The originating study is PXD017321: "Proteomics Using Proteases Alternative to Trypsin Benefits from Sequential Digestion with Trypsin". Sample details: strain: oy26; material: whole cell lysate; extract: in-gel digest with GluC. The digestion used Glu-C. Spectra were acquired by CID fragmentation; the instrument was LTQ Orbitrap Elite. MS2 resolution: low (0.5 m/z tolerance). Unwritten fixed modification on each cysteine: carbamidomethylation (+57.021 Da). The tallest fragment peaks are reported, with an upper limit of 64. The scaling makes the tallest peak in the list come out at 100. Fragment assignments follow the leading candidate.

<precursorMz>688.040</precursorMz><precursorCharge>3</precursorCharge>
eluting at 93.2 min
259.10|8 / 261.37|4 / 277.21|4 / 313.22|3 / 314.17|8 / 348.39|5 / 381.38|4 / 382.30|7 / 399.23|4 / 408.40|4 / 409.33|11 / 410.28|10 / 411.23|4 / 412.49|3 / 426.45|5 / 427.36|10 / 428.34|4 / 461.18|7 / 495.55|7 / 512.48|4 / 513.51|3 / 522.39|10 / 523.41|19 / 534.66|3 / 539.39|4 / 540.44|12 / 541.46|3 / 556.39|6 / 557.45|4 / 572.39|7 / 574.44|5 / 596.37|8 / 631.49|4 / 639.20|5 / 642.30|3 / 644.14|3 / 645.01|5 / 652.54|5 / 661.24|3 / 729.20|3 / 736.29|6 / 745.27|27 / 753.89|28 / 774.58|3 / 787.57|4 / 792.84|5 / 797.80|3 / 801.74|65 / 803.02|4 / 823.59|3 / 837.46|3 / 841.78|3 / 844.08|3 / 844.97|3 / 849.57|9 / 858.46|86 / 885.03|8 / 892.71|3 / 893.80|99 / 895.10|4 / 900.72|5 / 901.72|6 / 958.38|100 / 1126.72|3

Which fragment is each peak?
{"259.10": "y2-H2O", "277.21": "y2", "313.22": "a3", "409.33": "b7++", "461.18": "y4", "523.41": "b9++", "596.37": "b16+++", "645.01": "b11++", "745.27": "b13++", "801.74": "b14++", "858.46": "b15++", "893.80": "b16++", "958.38": "b17++"}

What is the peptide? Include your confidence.
VKLFNKSDIDQSIILAEE (almost certain, 99%)

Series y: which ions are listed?
y2 and y4.

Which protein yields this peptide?
Putative aldehyde dehydrogenase-like protein C21C3 (SPBC21C3.15c, Q9P7K9), residues 19 to 36.

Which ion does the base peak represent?
mz=958.38; ion=b17++; description=the first 17 residues (VKLFNKSDIDQSIILAE), charge 2+

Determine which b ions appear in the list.
b7, b9, b11, b13, b14, b15, b16 and b17.